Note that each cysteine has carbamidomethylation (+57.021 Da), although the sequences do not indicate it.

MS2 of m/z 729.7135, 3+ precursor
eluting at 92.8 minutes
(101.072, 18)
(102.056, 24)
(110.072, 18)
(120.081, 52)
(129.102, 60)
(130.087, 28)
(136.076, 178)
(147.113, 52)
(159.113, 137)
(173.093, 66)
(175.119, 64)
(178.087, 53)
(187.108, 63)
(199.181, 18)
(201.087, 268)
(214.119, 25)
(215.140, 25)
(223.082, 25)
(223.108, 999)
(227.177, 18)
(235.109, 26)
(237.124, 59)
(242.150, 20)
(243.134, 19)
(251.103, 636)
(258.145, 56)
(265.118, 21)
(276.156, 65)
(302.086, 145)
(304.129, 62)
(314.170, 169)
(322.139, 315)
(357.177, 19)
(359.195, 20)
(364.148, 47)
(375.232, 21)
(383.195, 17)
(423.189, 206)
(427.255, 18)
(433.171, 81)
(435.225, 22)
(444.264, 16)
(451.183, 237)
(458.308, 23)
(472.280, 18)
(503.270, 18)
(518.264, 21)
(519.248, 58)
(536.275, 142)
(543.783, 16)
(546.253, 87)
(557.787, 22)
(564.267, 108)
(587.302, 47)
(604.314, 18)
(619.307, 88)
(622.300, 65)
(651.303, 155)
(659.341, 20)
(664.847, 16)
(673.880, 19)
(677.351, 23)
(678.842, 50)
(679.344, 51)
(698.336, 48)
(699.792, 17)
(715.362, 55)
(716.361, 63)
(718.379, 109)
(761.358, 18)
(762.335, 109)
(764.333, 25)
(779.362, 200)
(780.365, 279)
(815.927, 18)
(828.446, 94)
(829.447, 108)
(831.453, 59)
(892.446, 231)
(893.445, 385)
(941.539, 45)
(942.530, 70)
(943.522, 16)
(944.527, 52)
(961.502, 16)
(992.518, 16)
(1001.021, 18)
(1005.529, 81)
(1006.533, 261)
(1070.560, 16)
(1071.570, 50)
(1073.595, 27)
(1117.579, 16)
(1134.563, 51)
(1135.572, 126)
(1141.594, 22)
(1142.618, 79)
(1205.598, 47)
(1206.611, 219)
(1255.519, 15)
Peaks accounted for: 175.12 y1 +R | 375.23 y3 +VT | 619.31 y5 +ED | 718.38 y6 +V | 831.45 y7 +L | 944.53 y8 +L | 1073.60 y9 +E | 815.93 y13^2 | 1001.02 y16^2 +EQI | 187.11 b2 +SV | 557.79 b9^2 | 622.30 b10^2 +E | 678.84 b11^2 +L | 237.12 y4-NH3^2 | 992.52 y16-NH3^2 | 159.11 a2 | 101.07 Imm-Q | 102.06 Imm-E | 110.07 Imm-H | 136.08 Imm-Y | 679.34 b11^2+i
Candidate peptides:
  SVEQIKEHYELLVEDVTR (prob. 90%)
Mods: none
Chemical formula: C96H155N25O33
Matched intensity: 13%
Measured neutral mass: 2186.119 Da
Probable co-eluting peptide: SYAELLQDLM[+15.9949]EK (2+, m/z 728.36): 147.11 y1 | 251.10 b2 | 276.16 y2 | 322.14 b3 | 423.19 y3 | 451.18 b4 | 536.28 y4 | 564.27 b5 | 651.30 y5 | 677.35 b6 | 779.36 y6 | 892.45 y7 | 1005.53 y8

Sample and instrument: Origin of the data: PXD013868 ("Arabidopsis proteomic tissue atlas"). Biological source: Arabidopsis thaliana. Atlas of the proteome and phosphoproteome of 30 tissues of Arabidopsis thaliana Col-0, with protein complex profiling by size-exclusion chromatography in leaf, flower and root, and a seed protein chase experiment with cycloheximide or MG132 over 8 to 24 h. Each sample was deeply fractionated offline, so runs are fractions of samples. Conditions of this sample: strain: Columbia-0; genotype: wild type. Digestion protease: trypsin. Measured on Q Exactive HF (HCD).